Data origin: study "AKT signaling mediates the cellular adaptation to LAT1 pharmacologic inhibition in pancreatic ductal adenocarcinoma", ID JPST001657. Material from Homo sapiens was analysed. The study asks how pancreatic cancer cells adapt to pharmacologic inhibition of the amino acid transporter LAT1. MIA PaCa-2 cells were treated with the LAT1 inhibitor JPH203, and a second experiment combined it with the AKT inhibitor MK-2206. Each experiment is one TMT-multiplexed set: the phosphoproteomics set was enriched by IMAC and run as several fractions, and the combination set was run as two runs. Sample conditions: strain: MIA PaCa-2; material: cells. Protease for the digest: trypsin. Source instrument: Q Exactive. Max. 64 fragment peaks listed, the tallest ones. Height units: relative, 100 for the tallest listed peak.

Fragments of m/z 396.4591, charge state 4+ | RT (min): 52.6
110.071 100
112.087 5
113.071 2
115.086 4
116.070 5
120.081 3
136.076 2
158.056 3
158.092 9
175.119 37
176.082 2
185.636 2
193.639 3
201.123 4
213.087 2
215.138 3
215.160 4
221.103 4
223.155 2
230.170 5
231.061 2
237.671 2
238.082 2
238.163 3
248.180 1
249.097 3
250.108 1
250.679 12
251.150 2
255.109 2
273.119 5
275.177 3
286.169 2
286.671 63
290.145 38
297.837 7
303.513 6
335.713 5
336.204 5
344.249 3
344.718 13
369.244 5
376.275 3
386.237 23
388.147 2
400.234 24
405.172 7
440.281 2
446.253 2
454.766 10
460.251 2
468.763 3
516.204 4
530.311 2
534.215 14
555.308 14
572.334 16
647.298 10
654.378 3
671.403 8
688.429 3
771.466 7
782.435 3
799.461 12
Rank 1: [TMT6plex]-RADVQHLEDDR (very high)
Modifications: a TMT 6/10/11-plex tag on the N-terminus
Chemical formula: C62[13C]4H108N21[15N]O23
Share of listed intensity explained: 73%
Bonds covered: 9 of 10
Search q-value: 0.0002
Observed mass: 1581.807 Da
Assignments:
y1: 175.119
y2: 290.145
y3: 405.172
y4: 534.215
y5: 647.298
b1++: 193.639
b3: 572.334
b3++: 286.671
b4: 671.403
b4++: 336.204
b5: 799.461
b5++: 400.234
b6++: 468.763
y1-NH3: 158.092
y2-NH3: 273.119
y3-NH3: 388.147
y4-H2O: 516.204
b2-NH3: 440.281
b3-NH3: 555.308
b4-NH3: 654.378
b5-NH3: 782.435
b6-NH3++: 460.251
a5: 771.466
HL-CO internal: 223.155
DD internal: 231.061
HL internal: 251.150
Imm-H: 110.071
Imm-R-NH3: 112.087
whole tag: 230.170